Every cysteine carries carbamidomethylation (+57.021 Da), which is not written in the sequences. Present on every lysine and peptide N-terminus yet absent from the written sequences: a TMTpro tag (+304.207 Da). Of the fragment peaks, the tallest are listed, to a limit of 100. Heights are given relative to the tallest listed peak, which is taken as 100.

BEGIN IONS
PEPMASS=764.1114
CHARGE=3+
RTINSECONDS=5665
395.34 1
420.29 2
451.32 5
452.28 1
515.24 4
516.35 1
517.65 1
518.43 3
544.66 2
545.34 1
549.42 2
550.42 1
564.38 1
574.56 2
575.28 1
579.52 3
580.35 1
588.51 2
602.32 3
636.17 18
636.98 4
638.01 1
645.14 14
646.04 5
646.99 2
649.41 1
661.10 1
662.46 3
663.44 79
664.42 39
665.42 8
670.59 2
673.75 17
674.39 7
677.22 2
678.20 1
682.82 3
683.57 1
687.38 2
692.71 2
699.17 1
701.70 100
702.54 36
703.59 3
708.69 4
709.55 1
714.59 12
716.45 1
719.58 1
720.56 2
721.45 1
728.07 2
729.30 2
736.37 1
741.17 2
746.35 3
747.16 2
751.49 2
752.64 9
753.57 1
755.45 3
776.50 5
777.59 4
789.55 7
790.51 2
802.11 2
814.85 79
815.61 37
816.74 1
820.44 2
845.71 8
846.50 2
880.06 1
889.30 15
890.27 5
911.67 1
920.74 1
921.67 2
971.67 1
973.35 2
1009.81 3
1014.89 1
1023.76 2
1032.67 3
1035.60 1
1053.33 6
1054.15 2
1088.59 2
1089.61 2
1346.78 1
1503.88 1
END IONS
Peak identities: 451.32 -> y1+, 452.28 -> y1+ isotope, 579.52 -> b8-H2O++, 636.17 -> b9-H2O++, 645.14 -> b9++, 663.44 -> y3+, 664.42 -> y3+ isotope, 701.70 -> b10++, 776.50 -> y4+, 814.85 -> b12++, 889.30 -> y5+, 890.27 -> y5+ isotope
Best hit: DPPDPYVSLLLLPDK (near certain)
Formula: C95[13C]14H174N18[15N]4O30
Calculated monoisotopic mass: 2289.3117 Da
Precursor mass error: +0.3 ppm
Matched intensity: 57%
Backbone bonds with an ion: 5 of 14
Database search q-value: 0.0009
Organism: Homo sapiens
Observed mass: 2289.312 Da
Residues the ladder does not order: D1-L9, P13-D14

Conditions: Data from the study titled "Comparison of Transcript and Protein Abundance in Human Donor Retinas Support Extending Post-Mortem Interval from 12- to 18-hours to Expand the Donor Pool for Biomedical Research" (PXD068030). Species: Homo sapiens. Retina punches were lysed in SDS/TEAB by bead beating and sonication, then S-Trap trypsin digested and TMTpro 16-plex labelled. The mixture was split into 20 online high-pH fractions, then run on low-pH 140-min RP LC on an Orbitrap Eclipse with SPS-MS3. Sample conditions: material: retina (macular punch inferior to fovea); mixed in multiplex: post-mortem interval 12 h and 18 h, 7 donors; fraction: high pH fraction 29% acetonitrile. Peptides were generated by digestion with trypsin. The peptide ions were fragmented by CID; the mass spectrometer was Orbitrap Eclipse. Fragment masses are of low resolution, good to about 0.5 m/z.